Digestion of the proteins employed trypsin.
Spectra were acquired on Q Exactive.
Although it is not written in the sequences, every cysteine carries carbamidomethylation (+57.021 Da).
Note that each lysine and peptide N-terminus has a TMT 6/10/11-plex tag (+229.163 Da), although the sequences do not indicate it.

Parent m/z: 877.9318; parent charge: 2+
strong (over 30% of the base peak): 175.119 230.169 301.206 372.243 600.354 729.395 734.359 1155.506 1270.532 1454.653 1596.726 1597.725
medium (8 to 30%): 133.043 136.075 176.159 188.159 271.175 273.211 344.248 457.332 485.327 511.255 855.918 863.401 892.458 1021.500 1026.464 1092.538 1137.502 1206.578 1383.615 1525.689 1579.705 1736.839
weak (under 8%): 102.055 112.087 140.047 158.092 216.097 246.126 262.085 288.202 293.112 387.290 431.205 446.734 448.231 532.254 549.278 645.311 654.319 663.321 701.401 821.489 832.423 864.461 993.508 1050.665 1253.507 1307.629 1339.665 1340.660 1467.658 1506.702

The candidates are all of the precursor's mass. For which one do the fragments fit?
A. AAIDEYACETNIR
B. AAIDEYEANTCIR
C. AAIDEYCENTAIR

B; AAIDEYEANTCIR.

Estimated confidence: very high
Labelled peaks: {"230.17": "cleaved tag", "1155.51": "y9", "372.24": "b2", "301.21": "b1", "600.35": "b4", "175.12": "y1", "729.40": "b5", "1270.53": "y10", "1454.65": "y12", "734.36": "y6", "1021.50": "b7", "273.21": "a1", "485.33": "b3", "1026.46": "y8", "892.46": "b6", "1383.62": "y11", "1092.54": "b8", "344.25": "a2", "136.08": "Y immonium", "1206.58": "b9", "271.18": "y2-NH3", "863.40": "y7", "457.33": "a3", "133.04": "C(cam) immonium", "1137.50": "y9-H2O", "431.21": "y3-NH3", "288.20": "y2", "549.28": "y4", "158.09": "y1-NH3", "102.06": "E immonium", "663.32": "y5", "262.09": "int TC", "112.09": "R-NH3 immonium", "448.23": "y3", "701.40": "a5", "864.46": "a6", "645.31": "y5-H2O", "216.10": "int NT", "993.51": "a7", "293.11": "int EY", "1307.63": "b10", "532.25": "y4-NH3", "1253.51": "y10-NH3", "1467.66": "b11"}